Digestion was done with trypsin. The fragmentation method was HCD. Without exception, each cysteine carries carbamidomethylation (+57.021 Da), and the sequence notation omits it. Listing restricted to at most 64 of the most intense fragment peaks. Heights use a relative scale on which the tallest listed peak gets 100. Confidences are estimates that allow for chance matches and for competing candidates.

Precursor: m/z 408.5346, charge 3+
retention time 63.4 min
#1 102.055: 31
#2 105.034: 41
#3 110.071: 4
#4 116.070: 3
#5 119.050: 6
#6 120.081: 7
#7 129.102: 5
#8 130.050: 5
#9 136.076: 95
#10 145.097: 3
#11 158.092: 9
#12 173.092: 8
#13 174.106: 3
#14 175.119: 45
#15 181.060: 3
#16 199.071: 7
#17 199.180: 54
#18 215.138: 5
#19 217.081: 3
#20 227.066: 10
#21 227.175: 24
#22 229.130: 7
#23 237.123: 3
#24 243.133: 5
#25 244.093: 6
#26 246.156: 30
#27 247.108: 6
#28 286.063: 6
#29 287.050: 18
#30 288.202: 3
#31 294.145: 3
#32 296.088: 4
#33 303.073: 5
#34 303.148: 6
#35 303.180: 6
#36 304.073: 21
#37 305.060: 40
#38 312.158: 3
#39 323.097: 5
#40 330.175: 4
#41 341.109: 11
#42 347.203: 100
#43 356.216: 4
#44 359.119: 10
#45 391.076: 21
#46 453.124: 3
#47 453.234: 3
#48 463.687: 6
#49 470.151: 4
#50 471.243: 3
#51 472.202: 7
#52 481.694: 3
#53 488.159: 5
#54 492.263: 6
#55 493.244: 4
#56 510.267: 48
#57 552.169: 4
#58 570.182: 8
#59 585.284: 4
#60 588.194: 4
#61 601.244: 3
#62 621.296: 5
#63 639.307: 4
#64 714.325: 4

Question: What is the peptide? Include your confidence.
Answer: LIEDNEYTAR (almost certain)

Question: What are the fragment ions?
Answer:
ion	m/z
immonium E	102.055
immonium Y	136.076
internal TA-CO	145.097
y1-NH3	158.092
internal TA	173.092
y3++	174.106
y1	175.119
a2	199.180
internal IE-CO	215.138
b2	227.175
y2-NH3	229.130
internal IE	243.133
internal NE	244.093
y2	246.156
y3-NH3	330.175
internal EDN-H2O	341.109
y3	347.203
b3	356.216
internal EDN	359.119
b4-H2O	453.234
b4	471.243
internal IEDN	472.202
internal EDNE	488.159
y4-NH3	493.244
y4	510.267
b5	585.284
y5-H2O	621.296
y5	639.307
b6	714.325

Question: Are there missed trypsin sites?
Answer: Zero.

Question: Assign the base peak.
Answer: m/z 347.203: y3, the last 3 residues (TAR), charge 1+.

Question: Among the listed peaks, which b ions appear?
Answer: b2, b3, b4, b5 and b6.

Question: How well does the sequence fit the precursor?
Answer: -0.8 ppm, based on a calculated m/z of 408.5349.